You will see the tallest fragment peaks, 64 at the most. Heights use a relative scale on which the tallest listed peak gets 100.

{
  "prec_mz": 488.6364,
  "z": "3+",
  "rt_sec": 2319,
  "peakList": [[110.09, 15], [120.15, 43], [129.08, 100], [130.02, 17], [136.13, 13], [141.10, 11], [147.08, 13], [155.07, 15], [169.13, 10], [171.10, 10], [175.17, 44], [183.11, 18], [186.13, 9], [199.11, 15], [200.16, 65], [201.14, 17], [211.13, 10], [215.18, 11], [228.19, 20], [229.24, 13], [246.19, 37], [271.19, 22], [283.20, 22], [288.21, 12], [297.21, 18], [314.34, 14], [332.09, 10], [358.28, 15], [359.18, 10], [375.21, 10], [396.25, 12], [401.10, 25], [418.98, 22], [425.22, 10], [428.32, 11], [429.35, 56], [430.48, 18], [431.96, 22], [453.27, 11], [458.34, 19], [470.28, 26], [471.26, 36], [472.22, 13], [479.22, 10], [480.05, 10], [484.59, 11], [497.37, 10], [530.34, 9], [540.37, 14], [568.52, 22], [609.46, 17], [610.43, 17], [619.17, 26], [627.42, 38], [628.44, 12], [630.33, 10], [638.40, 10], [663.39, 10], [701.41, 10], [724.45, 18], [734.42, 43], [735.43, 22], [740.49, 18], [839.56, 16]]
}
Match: NITPAKVIPTPGKK
Chance of being right: 99%
Competing matches: none in contention
Molecular formula: C67H118N18O18; Calculated monoisotopic mass: 1462.8871 Da; Intensity explained: 38%; Bond coverage: 9 of 13; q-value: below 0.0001; From protein: Nucleolin (Ncl, P09405); Organism: Mus musculus
Marked peaks: 147.08 is y1+ +K | 429.35 is y4+ +PGK | 215.18 is y4++ | 530.34 is y5+ +T | 627.42 is y6+ +P | 740.49 is y7+ +I | 839.56 is y8+ +V | 484.59 is y9++ +K | 568.52 is y11++ +PA | 619.17 is y12++ +T | 228.19 is b2+ +NI | 497.37 is b5+ +TPA | 724.45 is b7+ +KV | 129.08 is y1-H2O+ | 211.13 is b2-NH3+ | 200.16 is a2+ | 314.34 is y6++ or y3-H2O+ | 430.48 is y4+ M+1 | 628.44 is y6+ M+1

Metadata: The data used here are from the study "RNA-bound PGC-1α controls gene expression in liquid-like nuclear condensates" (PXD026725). The origin of the sample is Mus musculus. Digestion was done with trypsin. MS2 resolution: low (0.5 m/z tolerance).